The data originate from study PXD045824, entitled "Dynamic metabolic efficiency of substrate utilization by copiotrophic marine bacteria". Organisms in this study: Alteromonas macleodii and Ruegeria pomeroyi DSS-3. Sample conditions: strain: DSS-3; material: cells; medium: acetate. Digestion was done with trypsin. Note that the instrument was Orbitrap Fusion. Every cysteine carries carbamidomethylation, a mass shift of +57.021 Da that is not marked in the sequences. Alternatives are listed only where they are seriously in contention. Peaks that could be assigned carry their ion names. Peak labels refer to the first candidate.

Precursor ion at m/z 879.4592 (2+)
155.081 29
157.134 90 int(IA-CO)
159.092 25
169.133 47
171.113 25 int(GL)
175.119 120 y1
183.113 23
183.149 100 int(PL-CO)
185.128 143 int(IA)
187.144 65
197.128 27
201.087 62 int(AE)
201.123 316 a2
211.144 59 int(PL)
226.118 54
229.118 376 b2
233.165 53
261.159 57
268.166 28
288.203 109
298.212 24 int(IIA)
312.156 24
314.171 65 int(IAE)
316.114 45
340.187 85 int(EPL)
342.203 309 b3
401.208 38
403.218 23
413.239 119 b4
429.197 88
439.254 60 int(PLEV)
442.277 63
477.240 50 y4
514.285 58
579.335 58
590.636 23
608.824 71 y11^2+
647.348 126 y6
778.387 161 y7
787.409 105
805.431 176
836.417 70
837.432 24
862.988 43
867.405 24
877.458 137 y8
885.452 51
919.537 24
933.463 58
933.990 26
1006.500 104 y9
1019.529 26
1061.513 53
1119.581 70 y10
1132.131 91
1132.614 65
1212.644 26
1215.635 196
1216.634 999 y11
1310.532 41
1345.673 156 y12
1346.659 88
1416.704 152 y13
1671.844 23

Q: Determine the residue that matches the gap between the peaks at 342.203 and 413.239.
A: Gap: 71.036 | Match: alanine (A) | Residue mass: 71.037

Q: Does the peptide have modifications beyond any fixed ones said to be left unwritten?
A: No modifications to list.

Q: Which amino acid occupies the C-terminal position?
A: Arginine, written R.

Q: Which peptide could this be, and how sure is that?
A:
  DIIAEPLEVMGLTNSR | firm

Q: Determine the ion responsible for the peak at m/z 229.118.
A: m/z 229.118: b2, the first 2 residues (DI), charge 1+.